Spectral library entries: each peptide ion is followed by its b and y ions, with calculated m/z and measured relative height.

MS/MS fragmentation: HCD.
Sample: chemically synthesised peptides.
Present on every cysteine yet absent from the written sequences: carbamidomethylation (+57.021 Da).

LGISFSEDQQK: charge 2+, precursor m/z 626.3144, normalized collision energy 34
mz=147.113, y=180, ann=y1; mz=171.113, y=280, ann=b2; mz=275.171, y=160, ann=y2; mz=284.197, y=100, ann=b3; mz=324.153, y=20, ann=y5 2+
mz=371.229, y=90, ann=b4; mz=403.230, y=170, ann=y3; mz=441.204, y=20, ann=y7 2+; mz=518.257, y=260, ann=y4; mz=647.299, y=210, ann=y5
mz=734.332, y=729, ann=y6; mz=881.400, y=460, ann=y7; mz=968.432, y=999, ann=y8; mz=1081.516, y=60, ann=y9; mz=1138.537, y=190, ann=y10

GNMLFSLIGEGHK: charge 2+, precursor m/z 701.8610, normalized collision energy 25
mz=147.113, y=40, ann=y1; mz=172.072, y=180, ann=b2; mz=284.172, y=10, ann=y2; mz=303.112, y=539, ann=b3; mz=341.193, y=90, ann=y3
mz=416.196, y=240, ann=b4; mz=470.236, y=30, ann=y4; mz=494.267, y=50, ann=y9 2+; mz=527.257, y=380, ann=y5; mz=550.809, y=160, ann=y10 2+
mz=563.265, y=110, ann=b5; mz=616.329, y=190, ann=y11 2+; mz=640.341, y=290, ann=y6; mz=650.297, y=30, ann=b6; mz=673.350, y=30, ann=y12 2+
mz=753.425, y=180, ann=y7; mz=763.381, y=40, ann=b7; mz=840.457, y=619, ann=y8; mz=876.465, y=30, ann=b8; mz=987.526, y=999, ann=y9
mz=1100.610, y=280, ann=y10; mz=1231.650, y=40, ann=y11; mz=1256.609, y=20, ann=b12

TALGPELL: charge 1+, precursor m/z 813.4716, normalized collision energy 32
mz=132.102, y=90, ann=y1; mz=173.092, y=190, ann=b2; mz=245.186, y=220, ann=y2; mz=286.176, y=90, ann=b3; mz=343.198, y=80, ann=b4
mz=471.281, y=999, ann=y4; mz=528.303, y=350, ann=y5; mz=569.293, y=270, ann=b6; mz=641.387, y=270, ann=y6; mz=682.377, y=180, ann=b7

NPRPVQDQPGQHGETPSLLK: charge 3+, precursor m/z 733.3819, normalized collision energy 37
mz=147.113, y=659, ann=y1; mz=233.132, y=70, ann=b4 2+; mz=260.197, y=270, ann=y2; mz=368.204, y=200, ann=b3; mz=404.209, y=60, ann=b7 2+
mz=468.238, y=60, ann=b8 2+; mz=491.272, y=80, ann=y9 2+; mz=557.366, y=200, ann=y5; mz=564.325, y=120, ann=b5; mz=632.338, y=120, ann=y12 2+
mz=658.413, y=80, ann=y6; mz=677.834, y=150, ann=b12 2+; mz=692.384, y=110, ann=b6; mz=706.345, y=130, ann=b13 2+; mz=770.866, y=210, ann=b14 2+
mz=807.411, y=999, ann=b7; mz=821.390, y=290, ann=b15 2+; mz=844.477, y=220, ann=y8; mz=913.432, y=180, ann=b17 2+; mz=935.469, y=509, ann=b8
mz=981.536, y=140, ann=y9; mz=1089.544, y=80, ann=b10; mz=1217.602, y=180, ann=b11; mz=1263.669, y=70, ann=y12

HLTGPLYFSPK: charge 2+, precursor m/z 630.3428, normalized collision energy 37
mz=147.113, y=160, ann=y1; mz=244.166, y=639, ann=y2; mz=251.150, y=999, ann=b2; mz=331.198, y=310, ann=y3; mz=352.198, y=70, ann=b3
mz=409.219, y=60, ann=b4; mz=478.266, y=150, ann=y4; mz=506.272, y=10, ann=b5; mz=619.356, y=170, ann=b6; mz=641.329, y=130, ann=y5
mz=754.413, y=80, ann=y6; mz=782.420, y=140, ann=b7; mz=851.466, y=80, ann=y7; mz=908.488, y=110, ann=y8; mz=929.488, y=30, ann=b8
mz=1009.535, y=310, ann=y9; mz=1016.520, y=20, ann=b9; mz=1122.619, y=90, ann=y10

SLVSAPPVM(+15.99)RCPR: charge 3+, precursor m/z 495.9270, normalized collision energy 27
mz=201.123, y=340, ann=b2; mz=300.192, y=50, ann=b3; mz=466.234, y=20, ann=y7 2+; mz=514.760, y=310, ann=y8 2+; mz=550.279, y=170, ann=y9 2+
mz=593.795, y=999, ann=y10 2+; mz=643.329, y=979, ann=y11 2+

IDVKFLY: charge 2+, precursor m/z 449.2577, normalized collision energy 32
mz=182.081, y=879, ann=y1; mz=229.118, y=529, ann=b2; mz=295.165, y=100, ann=y2; mz=328.187, y=80, ann=b3; mz=442.234, y=90, ann=y3
mz=456.282, y=130, ann=b4; mz=570.329, y=539, ann=y4; mz=603.350, y=999, ann=b5; mz=669.397, y=310, ann=y5; mz=716.434, y=100, ann=b6
mz=784.424, y=380, ann=y6

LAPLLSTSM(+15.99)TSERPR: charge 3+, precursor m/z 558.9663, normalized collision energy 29
mz=185.128, y=80, ann=b2; mz=272.172, y=20, ann=y2; mz=282.181, y=20, ann=b3; mz=395.265, y=20, ann=b4; mz=428.273, y=20, ann=y3
mz=490.235, y=30, ann=y8 2+; mz=540.759, y=90, ann=y9 2+; mz=584.275, y=470, ann=y10 2+; mz=640.817, y=999, ann=y11 2+; mz=697.359, y=350, ann=y12 2+
mz=745.885, y=500, ann=y13 2+; mz=781.404, y=40, ann=y14 2+

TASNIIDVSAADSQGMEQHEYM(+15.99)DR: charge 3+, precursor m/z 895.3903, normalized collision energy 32
mz=173.092, y=929, ann=b2; mz=175.119, y=519, ann=y1; mz=260.124, y=150, ann=b3; mz=290.146, y=160, ann=y2; mz=374.167, y=689, ann=b4
mz=437.181, y=190, ann=y3; mz=487.251, y=899, ann=b5; mz=600.245, y=440, ann=y4; mz=600.335, y=80, ann=b6; mz=627.748, y=60, ann=y9 2+
mz=656.258, y=150, ann=y10 2+; mz=715.362, y=50, ann=b7; mz=720.288, y=50, ann=y11 2+; mz=729.287, y=430, ann=y5; mz=763.804, y=500, ann=y12 2+
mz=821.317, y=280, ann=y13 2+; mz=856.836, y=310, ann=y14 2+; mz=866.346, y=509, ann=y6; mz=892.354, y=370, ann=y15 2+; mz=935.870, y=999, ann=y16 2+
mz=985.404, y=490, ann=y17 2+; mz=994.405, y=330, ann=y7; mz=1042.918, y=699, ann=y18 2+; mz=1099.460, y=589, ann=y19 2+; mz=1123.447, y=280, ann=y8
mz=1156.002, y=200, ann=y20 2+; mz=1213.023, y=80, ann=y21 2+; mz=1254.488, y=100, ann=y9; mz=1256.539, y=70, ann=y22 2+; mz=1311.509, y=460, ann=y10
mz=1439.568, y=70, ann=y11; mz=1526.600, y=210, ann=y12; mz=1641.627, y=130, ann=y13; mz=1712.664, y=70, ann=y14; mz=1783.701, y=50, ann=y15
mz=1870.733, y=40, ann=y16

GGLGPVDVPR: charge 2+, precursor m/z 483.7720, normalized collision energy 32
mz=115.050, y=10, ann=b2; mz=175.119, y=40, ann=y1; mz=228.134, y=130, ann=b3; mz=272.172, y=220, ann=y2; mz=285.156, y=130, ann=b4
mz=293.171, y=10, ann=y5 2+; mz=341.698, y=659, ann=y6 2+; mz=370.208, y=180, ann=y7 2+; mz=371.240, y=390, ann=y3; mz=426.751, y=10, ann=y8 2+
mz=486.267, y=679, ann=y4; mz=585.336, y=400, ann=y5; mz=682.388, y=929, ann=y6; mz=739.410, y=999, ann=y7; mz=852.494, y=20, ann=y8

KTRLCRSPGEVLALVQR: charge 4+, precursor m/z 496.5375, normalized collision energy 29
mz=175.119, y=70, ann=y1; mz=201.627, y=40, ann=y3 2+; mz=258.169, y=80, ann=y4 2+; mz=293.687, y=30, ann=y5 2+; mz=303.178, y=210, ann=y2
mz=350.229, y=30, ann=y6 2+; mz=395.877, y=60, ann=b10 3+; mz=402.246, y=529, ann=y3; mz=428.900, y=120, ann=b11 3+; mz=466.594, y=80, ann=b12 3+
mz=490.273, y=50, ann=b13 3+; mz=515.330, y=519, ann=y4; mz=528.790, y=10, ann=b9 2+; mz=586.367, y=669, ann=y5; mz=593.311, y=629, ann=b10 2+
mz=619.016, y=40, ann=y16 3+; mz=642.846, y=999, ann=b11 2+; mz=699.388, y=470, ann=b12 2+; mz=734.906, y=500, ann=b13 2+; mz=791.448, y=110, ann=b14 2+

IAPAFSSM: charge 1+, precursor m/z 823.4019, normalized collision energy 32
mz=150.058, y=40, ann=y1; mz=185.128, y=70, ann=b2; mz=237.090, y=260, ann=y2; mz=282.181, y=190, ann=b3; mz=324.122, y=80, ann=y3
mz=353.218, y=140, ann=b4; mz=471.191, y=180, ann=y4; mz=500.287, y=90, ann=b5; mz=542.228, y=20, ann=y5; mz=587.319, y=40, ann=b6
mz=639.281, y=999, ann=y6; mz=710.318, y=100, ann=y7